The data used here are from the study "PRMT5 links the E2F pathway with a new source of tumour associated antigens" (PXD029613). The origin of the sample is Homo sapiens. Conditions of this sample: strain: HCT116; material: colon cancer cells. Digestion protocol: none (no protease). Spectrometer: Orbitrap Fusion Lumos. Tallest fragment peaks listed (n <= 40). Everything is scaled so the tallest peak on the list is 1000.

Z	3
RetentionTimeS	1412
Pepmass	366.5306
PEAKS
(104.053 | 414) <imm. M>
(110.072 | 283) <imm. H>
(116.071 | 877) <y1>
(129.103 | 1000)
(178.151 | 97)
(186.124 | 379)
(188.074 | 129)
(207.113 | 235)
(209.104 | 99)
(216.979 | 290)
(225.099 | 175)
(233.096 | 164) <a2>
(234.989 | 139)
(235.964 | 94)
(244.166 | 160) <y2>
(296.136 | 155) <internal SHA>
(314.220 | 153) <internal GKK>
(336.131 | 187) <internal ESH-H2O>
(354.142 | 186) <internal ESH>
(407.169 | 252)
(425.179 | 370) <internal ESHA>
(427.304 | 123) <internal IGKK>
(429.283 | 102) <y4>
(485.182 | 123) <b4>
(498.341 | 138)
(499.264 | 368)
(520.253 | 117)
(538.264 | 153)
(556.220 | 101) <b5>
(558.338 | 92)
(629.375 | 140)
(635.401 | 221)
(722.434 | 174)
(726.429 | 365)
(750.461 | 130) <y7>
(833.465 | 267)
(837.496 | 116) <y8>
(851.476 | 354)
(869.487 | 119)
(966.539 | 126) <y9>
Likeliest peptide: MESHAIGKKP
How sure: 99%
Mods: none
Source protein: snRNA-activating protein complex subunit 3 (SNAPC3, Q92966)
Order not fixed by the main ion series: G7-K8